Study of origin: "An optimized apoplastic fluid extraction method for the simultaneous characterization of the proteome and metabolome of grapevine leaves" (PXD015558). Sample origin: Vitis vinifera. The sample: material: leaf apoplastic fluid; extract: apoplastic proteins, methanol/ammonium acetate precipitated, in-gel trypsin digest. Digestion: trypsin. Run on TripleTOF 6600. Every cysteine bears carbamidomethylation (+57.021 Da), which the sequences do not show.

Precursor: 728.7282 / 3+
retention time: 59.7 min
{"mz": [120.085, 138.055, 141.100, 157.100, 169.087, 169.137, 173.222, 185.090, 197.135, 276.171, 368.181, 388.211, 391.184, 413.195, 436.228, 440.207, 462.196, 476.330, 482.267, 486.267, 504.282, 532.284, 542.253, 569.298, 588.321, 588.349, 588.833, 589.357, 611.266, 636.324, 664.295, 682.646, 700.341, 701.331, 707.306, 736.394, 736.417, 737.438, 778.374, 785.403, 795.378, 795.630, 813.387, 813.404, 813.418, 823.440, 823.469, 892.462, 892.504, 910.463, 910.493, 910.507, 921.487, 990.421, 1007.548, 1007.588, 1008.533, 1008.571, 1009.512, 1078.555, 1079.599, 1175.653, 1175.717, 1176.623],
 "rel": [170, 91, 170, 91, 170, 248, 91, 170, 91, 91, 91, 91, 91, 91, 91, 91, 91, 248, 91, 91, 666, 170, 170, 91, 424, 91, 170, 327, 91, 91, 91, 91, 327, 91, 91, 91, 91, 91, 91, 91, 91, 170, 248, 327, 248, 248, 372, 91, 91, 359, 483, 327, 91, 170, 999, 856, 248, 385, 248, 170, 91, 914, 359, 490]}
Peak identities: 276.171: y2, 589.357: y5, 736.417: y6, 823.469: y7, 910.493: y8, 1007.548: y9, 504.282: y9²⁺, 1078.555: y10, 1175.653: y11, 588.321: y11²⁺, 700.341: b7, 813.404: b8, 910.463: b9, 1009.512: b10, 892.504: y8-H2O, 368.181: b4-H2O, 440.207: b5-NH3, 795.378: b8-H2O, 892.462: b9-H2O, 785.403: a8, 157.100: PS-CO internal, 185.090: PS internal, 588.833: y11²⁺ M+1
Plausible peptides:
- ASINAQDLPVPAPSSFLSLTR - 0.99
Modifications: none; Chemical formula: C97H158N26O31; Monoisotopic mass: 2183.1586 Da; Precursor error: +1.9 ppm; Share of listed intensity explained: 49%; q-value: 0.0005; Residues the ladder does not order: A1-D7, L17-L19, T20-R21